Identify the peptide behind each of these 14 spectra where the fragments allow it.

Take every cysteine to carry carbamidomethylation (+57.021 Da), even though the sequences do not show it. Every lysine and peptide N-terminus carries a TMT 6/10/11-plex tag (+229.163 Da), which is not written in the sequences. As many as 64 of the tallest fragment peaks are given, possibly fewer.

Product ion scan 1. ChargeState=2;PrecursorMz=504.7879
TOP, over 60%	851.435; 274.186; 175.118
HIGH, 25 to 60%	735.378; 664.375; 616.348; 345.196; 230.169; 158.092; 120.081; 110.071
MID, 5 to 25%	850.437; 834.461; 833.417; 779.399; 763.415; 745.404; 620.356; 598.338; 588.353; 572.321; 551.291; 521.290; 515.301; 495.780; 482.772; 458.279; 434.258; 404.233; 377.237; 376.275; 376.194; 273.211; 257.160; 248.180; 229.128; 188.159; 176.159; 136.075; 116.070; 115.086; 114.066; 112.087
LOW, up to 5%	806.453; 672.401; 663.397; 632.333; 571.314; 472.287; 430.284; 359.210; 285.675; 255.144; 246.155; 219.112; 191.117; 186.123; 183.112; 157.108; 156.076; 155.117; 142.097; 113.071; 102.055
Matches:
1. DLGTFAR (very high)
Assigned peaks: y1 175.118, y2 246.155, y5 551.291, y6 664.375, b1 345.196, b2 458.279, b3 515.301, b4 616.348, b5 763.415, y1-H2O 157.108, y1-NH3 158.092, y2-NH3 229.128, y3-NH3 376.194, b4-H2O 598.338, b5-H2O 745.404, a2 430.284, a4 588.353, parent-H2O++ 495.780, int(FA-CO) 191.117, int(FA) 219.112, immonium R-NH3 112.087, immonium F 120.081, tag ion 230.169

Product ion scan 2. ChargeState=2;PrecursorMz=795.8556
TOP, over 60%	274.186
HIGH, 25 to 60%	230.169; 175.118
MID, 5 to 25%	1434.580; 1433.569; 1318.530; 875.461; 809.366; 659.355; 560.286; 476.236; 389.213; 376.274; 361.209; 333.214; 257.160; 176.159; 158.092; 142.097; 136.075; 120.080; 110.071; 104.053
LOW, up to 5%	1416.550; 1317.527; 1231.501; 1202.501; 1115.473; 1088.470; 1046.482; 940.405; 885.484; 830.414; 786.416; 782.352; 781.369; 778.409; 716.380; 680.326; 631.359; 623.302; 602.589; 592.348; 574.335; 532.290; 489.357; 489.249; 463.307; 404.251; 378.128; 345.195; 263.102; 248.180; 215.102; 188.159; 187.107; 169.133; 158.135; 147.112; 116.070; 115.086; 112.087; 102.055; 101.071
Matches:
1. MDFGEMFDDVR (very high)
Assigned peaks: y1 175.118, y2 274.186, y3 389.213, y6 782.352, y9 1115.473, b1 361.209, b2 476.236, b3 623.302, b4 680.326, b5 809.366, b6 940.405, b8 1202.501, b9 1317.527, y1-NH3 158.092, y2-NH3 257.160, a1 333.214, a5 781.369, int(DV-CO) 187.107, int(DV) 215.102, int(DF) 263.102, int(FDD) 378.128, immonium E 102.055, immonium M 104.053, immonium R-NH3 112.087, immonium F 120.080, tag ion 230.169

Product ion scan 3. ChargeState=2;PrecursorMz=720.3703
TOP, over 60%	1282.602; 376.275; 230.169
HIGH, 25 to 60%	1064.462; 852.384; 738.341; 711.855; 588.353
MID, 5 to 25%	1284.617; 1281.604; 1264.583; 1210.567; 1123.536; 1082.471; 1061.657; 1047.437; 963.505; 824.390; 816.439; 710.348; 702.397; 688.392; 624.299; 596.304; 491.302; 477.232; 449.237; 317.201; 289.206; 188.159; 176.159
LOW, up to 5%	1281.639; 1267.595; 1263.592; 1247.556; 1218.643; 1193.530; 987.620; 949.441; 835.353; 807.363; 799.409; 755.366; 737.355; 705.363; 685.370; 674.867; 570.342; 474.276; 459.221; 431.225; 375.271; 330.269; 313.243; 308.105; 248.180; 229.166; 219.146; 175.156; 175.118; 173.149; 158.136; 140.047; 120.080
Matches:
1. SCFNNPDK (very high)
Assigned peaks: y1 376.275, y2 491.302, y3 588.353, y4 702.397, y5 816.439, y6 963.505, y7 1123.536, b1 317.201, b2 477.232, b3 624.299, b4 738.341, b5 852.384, b6 949.441, b7 1064.462, y2-NH3 474.276, y3-H2O 570.342, y4-NH3 685.370, y5-NH3 799.409, b2-H2O 459.221, b5-NH3 835.353, b7-NH3 1047.437, a1 289.206, a2 449.237, a3 596.304, a4 710.348, a5 824.390, parent-NH3++ 711.855, int(CF) 308.105, immonium F 120.080, tag ion 230.169

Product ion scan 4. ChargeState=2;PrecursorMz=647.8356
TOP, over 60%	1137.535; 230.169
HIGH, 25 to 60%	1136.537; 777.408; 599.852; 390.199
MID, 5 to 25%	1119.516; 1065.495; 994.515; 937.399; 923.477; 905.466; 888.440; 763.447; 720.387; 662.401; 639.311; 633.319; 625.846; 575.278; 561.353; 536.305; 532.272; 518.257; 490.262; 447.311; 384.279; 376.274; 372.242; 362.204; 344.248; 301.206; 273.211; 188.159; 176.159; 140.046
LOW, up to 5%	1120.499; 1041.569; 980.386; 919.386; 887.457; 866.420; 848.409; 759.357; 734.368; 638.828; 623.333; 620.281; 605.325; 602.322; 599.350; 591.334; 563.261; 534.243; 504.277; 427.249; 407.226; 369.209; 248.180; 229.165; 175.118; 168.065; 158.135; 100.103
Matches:
1. CQGPSCK (very high)
Assigned peaks: y1 376.274, y2 536.305, y3 623.333, y4 720.387, y5 777.408, y6 905.466, b1 390.199, b2 518.257, b3 575.278, b5 759.357, b6 919.386, y3-H2O 605.325, y6-H2O 887.457, y6-NH3 888.440, a1 362.204, a2 490.262, parent-H2O++ 638.828, tag ion 230.169

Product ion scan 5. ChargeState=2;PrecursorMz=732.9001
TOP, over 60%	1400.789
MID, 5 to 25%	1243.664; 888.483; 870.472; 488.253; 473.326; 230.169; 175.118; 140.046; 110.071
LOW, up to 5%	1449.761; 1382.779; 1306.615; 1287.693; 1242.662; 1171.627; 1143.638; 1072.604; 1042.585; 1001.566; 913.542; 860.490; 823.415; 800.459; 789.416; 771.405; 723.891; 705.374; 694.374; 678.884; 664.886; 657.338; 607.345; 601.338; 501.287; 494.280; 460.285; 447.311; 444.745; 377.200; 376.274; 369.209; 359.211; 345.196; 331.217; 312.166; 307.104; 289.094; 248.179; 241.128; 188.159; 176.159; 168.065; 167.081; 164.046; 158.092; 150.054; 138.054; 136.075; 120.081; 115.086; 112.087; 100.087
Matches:
1. EEITSVLAAM[+15.9949]R (very high)
Assigned peaks: y1 175.118, b1 359.211, b2 488.253, b3 601.338, b5 789.416, b6 888.483, b7 1001.566, b8 1072.604, b9 1143.638, y1-NH3 158.092, y8-CH4SO 800.459, y9-CH4SO 913.542, y10-CH4SO 1042.585, b5-H2O 771.405, b6-H2O 870.472, a1 331.217, a6 860.490, parent-H2O++ 723.891, immonium R-NH3 112.087, tag ion 230.169

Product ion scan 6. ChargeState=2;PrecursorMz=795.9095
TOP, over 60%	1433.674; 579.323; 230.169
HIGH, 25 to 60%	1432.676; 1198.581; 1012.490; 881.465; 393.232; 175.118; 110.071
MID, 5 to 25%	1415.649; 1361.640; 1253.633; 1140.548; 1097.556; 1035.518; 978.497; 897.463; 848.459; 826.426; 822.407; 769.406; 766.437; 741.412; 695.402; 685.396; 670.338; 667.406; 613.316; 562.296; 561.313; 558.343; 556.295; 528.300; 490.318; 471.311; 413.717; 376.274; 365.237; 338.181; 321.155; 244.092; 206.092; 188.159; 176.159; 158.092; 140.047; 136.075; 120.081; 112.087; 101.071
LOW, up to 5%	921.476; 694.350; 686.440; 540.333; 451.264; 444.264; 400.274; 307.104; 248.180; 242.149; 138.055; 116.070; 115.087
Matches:
1. YYGGVGADQLYR (very high)
Assigned peaks: y1 175.118, y2 338.181, y3 451.264, y4 579.323, y5 694.350, y7 822.407, y8 921.476, y9 978.497, y10 1035.518, y11 1198.581, b1 393.232, b2 556.295, b3 613.316, b4 670.338, b5 769.406, b6 826.426, b7 897.463, b8 1012.490, b9 1140.548, b10 1253.633, y1-NH3 158.092, y2-NH3 321.155, y4-H2O 561.313, y4-NH3 562.296, a1 365.237, a2 528.300, a5 741.412, int(QL) 242.149, int(DQ) 244.092, immonium Q 101.071, immonium R-NH3 112.087, immonium Y 136.075, tag ion 230.169

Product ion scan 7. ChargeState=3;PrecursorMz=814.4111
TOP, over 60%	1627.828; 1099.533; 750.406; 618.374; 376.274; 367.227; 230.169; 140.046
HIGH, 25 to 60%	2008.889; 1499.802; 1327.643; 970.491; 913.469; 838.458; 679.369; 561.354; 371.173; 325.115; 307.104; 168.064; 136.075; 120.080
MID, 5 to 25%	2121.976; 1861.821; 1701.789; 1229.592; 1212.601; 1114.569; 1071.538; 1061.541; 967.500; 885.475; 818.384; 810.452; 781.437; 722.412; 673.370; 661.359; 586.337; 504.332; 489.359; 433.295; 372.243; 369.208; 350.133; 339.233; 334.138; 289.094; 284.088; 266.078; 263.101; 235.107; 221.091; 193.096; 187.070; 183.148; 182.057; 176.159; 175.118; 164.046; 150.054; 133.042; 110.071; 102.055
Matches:
1. HPTNAYGEIDFEGYGGQK (very high)
Assigned peaks: y1 376.274, y2 504.332, y3 561.354, y4 618.374, y5 781.437, y6 838.458, y7 967.500, y8 1114.569, y9 1229.592, b1 367.227, b4 679.369, b5 750.406, b6 913.469, b7 970.491, b8 1099.533, b10 1327.643, b4-H2O 661.359, a1 339.233, a5 722.412, a6 885.475, a8 1071.538, int(GE) 187.070, int(YG-CO) 193.096, int(YG) 221.091, int(AY) 235.107, int(DF) 263.101, int(FEG) 334.138, int(YGE) 350.133, immonium E 102.055, immonium H 110.071, immonium F 120.080, immonium Y 136.075, tag ion 230.169

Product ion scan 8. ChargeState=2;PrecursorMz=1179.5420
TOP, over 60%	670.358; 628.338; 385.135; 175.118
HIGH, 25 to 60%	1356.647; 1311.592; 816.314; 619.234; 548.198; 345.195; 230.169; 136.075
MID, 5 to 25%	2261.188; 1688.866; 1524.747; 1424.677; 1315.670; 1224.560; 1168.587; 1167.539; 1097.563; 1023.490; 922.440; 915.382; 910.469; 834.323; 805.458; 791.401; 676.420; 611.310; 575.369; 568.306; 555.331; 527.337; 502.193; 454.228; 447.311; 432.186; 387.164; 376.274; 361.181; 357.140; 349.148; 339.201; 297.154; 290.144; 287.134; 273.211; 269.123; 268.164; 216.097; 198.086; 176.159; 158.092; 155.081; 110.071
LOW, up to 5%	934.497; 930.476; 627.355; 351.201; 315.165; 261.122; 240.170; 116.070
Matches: unknown

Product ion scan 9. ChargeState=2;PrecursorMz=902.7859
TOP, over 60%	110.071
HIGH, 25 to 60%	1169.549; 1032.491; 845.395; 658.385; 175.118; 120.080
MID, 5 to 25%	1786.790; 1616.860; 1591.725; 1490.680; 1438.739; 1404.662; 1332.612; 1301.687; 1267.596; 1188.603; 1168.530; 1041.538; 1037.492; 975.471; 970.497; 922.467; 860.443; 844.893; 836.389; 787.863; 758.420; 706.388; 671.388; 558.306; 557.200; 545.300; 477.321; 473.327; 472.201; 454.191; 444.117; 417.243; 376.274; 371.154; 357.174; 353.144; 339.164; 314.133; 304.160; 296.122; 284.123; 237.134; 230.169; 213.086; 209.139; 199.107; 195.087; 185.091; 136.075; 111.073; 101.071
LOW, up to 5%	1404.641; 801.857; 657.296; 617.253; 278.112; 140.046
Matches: no peptide assigned

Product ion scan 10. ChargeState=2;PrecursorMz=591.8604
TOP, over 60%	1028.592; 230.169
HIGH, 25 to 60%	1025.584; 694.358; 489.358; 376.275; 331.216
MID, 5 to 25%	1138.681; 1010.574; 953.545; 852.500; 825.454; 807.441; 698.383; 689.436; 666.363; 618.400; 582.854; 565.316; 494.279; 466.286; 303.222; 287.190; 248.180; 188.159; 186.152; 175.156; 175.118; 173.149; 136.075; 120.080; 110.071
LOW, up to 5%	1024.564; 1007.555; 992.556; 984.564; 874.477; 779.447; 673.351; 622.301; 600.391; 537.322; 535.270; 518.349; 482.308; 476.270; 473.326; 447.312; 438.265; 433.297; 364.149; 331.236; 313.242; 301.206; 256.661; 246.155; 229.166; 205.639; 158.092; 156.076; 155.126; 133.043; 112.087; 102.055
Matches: unknown

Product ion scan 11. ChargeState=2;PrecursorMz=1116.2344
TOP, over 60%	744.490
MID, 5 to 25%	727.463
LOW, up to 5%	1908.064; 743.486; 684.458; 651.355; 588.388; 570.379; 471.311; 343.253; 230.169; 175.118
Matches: no peptide assigned

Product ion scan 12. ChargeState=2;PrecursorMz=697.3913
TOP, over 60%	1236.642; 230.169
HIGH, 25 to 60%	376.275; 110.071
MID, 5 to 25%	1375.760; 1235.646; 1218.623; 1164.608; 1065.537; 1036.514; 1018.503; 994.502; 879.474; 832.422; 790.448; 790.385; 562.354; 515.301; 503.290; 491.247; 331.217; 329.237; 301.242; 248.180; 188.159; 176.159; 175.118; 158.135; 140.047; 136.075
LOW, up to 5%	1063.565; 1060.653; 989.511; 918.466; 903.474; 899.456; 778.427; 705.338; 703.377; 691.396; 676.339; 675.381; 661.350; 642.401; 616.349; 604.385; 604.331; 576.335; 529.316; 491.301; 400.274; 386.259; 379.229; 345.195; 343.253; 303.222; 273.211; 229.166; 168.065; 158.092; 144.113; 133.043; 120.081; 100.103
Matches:
1. VADTSEWK (very high)
Assigned peaks: y1 376.275, y2 562.354, y3 691.396, y4 778.427, y5 879.474, y6 994.502, y7 1065.537, b1 329.237, b2 400.274, b3 515.301, b4 616.349, b5 703.377, b6 832.422, b7 1018.503, a1 301.242, a5 675.381, tag ion 230.169

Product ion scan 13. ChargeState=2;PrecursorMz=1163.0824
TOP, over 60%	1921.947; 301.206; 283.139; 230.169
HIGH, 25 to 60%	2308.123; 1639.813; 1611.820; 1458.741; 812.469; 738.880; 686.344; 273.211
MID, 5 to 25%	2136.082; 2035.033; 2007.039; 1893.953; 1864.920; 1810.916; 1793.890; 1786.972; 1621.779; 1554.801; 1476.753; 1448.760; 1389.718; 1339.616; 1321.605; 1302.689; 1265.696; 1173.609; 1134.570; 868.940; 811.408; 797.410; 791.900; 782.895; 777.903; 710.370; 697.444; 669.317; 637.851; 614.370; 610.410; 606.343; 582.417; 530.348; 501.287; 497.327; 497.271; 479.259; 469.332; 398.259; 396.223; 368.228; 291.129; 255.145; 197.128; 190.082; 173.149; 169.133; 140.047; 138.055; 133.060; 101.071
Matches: no reliable match

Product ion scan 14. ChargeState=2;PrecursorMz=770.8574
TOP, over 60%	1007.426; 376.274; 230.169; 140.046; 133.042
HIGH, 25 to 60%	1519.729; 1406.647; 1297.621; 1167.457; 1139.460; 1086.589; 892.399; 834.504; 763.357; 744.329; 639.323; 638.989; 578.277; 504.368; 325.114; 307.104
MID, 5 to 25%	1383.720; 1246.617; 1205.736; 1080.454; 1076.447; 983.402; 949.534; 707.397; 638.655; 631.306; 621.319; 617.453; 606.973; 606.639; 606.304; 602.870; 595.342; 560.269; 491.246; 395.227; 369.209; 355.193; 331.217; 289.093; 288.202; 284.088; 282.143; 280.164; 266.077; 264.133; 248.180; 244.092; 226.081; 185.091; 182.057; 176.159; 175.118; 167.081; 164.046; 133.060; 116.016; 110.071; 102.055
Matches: unassigned

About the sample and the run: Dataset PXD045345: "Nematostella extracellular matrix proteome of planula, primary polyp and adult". Taxonomy: Nematostella vectensis. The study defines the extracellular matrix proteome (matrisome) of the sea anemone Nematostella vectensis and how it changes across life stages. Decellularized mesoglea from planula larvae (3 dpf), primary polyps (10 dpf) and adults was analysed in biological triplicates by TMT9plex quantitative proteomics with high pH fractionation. The digesting enzyme was trypsin. Instrument = Q Exactive.